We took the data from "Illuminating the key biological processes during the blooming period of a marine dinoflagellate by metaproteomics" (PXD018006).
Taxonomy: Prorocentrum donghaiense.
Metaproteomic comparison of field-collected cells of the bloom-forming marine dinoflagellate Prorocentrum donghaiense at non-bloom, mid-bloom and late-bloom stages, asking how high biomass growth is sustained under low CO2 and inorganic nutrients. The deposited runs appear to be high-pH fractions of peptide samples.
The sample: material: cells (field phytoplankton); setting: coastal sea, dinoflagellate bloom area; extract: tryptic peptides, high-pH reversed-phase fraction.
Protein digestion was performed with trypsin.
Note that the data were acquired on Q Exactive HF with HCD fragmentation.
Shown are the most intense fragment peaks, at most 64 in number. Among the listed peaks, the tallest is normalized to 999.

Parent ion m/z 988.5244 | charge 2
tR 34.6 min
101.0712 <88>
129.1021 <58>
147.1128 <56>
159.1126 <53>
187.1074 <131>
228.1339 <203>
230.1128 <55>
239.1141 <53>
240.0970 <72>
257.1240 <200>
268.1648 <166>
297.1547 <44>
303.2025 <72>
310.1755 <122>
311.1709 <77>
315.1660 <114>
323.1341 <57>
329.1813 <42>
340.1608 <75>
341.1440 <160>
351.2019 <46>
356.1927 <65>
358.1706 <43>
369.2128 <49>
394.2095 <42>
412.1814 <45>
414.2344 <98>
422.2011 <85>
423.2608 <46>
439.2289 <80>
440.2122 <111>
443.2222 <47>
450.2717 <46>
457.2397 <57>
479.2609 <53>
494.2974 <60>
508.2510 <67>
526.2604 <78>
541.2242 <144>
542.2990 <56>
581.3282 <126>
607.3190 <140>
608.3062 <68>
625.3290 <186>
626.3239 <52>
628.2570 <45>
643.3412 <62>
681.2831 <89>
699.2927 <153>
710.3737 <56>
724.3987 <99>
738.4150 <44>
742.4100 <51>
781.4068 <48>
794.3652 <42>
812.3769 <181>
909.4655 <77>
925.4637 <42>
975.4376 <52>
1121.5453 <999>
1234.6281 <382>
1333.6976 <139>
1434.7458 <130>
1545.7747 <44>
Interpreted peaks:
y1: 147.1128
y2: 310.1755
y3: 423.2608
y4: 494.2974
y5: 581.3282
y6: 710.3737
y7: 781.4068
y8: 909.4655
y10: 1121.5453
y11: 1234.6281
y12: 1333.6976
y13: 1434.7458
b2: 187.1074
b4: 414.2344
b6: 643.3412
b7: 742.4100
y1-18: 129.1021
y14-17: 1545.7747
b3-18: 268.1648
b6-18: 625.3290
b7-18: 724.3987
a2: 159.1126
internal VQ: 228.1339
internal QT: 230.1128
internal QQ: 257.1240
internal SVQ-18: 297.1547
internal QTV-18: 311.1709
internal SVQ: 315.1660
internal QTV: 329.1813
internal QQT-18: 340.1608
internal PDQ: 341.1440
internal VQQ: 356.1927
internal QQT: 358.1706
internal PDQA: 412.1814
internal SVQQ: 443.2222
internal VQQT: 457.2397
internal PDQAE: 541.2242
internal PDQAES: 628.2570
imm. Q: 101.0712
Peptide matches: {"VSVQQTVIPDQAESAIYK": "99%"}
Mods: none | Elemental formula: C87H142N22O30 | Theoretical neutral mass: 1975.0262 Da | Error: +4.1 ppm | Intensity explained: 72% | Neutral mass: 1975.034 Da | Order not shown by the fragments: V1-S2, V3-Q4, P9-D10